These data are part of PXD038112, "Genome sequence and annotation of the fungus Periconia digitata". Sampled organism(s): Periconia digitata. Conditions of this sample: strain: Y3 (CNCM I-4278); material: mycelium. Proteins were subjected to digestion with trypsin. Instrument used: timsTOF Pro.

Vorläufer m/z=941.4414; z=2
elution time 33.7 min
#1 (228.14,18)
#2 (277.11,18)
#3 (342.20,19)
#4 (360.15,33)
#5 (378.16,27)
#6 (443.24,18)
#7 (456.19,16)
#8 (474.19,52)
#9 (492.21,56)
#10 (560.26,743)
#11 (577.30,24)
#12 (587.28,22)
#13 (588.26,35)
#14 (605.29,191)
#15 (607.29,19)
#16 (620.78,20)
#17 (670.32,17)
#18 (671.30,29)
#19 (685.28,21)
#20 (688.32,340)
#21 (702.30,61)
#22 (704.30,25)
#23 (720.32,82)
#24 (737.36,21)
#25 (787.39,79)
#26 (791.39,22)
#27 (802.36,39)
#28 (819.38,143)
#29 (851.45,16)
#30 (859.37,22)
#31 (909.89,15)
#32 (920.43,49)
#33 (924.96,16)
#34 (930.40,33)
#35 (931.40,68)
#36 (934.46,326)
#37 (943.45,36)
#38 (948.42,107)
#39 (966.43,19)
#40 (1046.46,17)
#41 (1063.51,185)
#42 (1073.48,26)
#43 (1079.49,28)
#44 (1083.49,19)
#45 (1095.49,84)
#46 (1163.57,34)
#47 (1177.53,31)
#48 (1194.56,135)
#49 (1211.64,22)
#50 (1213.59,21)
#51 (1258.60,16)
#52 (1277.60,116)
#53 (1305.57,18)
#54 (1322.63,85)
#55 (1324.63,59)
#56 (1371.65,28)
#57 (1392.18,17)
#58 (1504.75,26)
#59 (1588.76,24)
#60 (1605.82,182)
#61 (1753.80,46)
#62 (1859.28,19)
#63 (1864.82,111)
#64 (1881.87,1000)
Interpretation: EFTNLDVEFVQPGSDGK - 99%
Modified residues: none; Formula: C83H124N20O30; Monoisotopic mass: 1880.8792 Da; Matched intensity: 81%; Bonds covered: 9 of 16; Protein's organism: Periconia digitata; Neutral mass: 1880.868 Da
What each peak is: 560.26 = y6 | 688.32 = y7 | 787.39 = y8 | 934.46 = y9 | 1063.51 = y10 | 1277.60 = y12 | 277.11 = b2 | 492.21 = b4 | 605.29 = b5 | 720.32 = b6 | 819.38 = b7 | 948.42 = b8 | 1095.49 = b9 | 1194.56 = b10 | 1322.63 = b11 | 670.32 = y7-H2O | 671.30 = y7-NH3 | 1046.46 = y10-NH3 | 1588.76 = y15-NH3 | 360.15 = b3-H2O | 474.19 = b4-H2O | 587.28 = b5-H2O | 588.26 = b5-NH3 | 702.30 = b6-H2O | 802.36 = b7-NH3 | 930.40 = b8-H2O | 931.40 = b8-NH3 | 1177.53 = b10-NH3 | 577.30 = a5 | 791.39 = a7 | 920.43 = a8 | 1881.87 = precursor